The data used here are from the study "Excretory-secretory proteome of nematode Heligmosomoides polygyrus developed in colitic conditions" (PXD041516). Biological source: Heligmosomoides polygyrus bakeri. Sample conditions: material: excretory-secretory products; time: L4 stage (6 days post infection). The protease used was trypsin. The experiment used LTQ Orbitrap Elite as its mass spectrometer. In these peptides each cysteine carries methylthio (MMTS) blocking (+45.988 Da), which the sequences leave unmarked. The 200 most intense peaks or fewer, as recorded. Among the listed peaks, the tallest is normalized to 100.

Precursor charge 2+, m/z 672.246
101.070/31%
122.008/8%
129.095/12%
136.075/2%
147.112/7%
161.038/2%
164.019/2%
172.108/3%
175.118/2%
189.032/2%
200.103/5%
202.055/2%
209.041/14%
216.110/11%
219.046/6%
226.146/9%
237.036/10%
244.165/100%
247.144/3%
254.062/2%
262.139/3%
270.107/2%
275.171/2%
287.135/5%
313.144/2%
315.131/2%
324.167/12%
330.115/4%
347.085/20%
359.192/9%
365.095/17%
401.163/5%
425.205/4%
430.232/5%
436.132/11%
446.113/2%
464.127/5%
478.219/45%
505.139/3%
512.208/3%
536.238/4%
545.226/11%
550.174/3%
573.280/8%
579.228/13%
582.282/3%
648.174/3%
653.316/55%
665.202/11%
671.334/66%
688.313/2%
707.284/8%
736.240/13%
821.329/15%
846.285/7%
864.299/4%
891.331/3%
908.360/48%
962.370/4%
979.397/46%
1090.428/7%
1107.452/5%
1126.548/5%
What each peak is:
* 147.112 = y1
* 244.165 = y2
* 359.192 = y3
* 430.232 = y4
* 579.228 = y5
* 707.284 = y6
* 821.329 = y7
* 908.360 = y8
* 979.397 = y9
* 1107.452 = y10
* 237.036 = b2
* 365.095 = b3
* 436.132 = b4
* 891.331 = y8-NH3
* 962.370 = y9-NH3
* 1090.428 = y10-NH3
* 545.226 = y10-H2O^2+
* 347.085 = b3-H2O
* 122.008 = a1
* 209.041 = a2
* 172.108 = internal QA-CO
* 200.103 = internal QA
* 287.135 = internal SQA
* 464.127 = internal QCAD
* 101.070 = Imm-Q
Match: CSQASNQCADPK [very high, 99%]
Elemental formula: C49H82N16O20S4
Calculated mass: 1342.4774 Da
Share of listed intensity explained: 56%
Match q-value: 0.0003
Observed mass: 1342.477 Da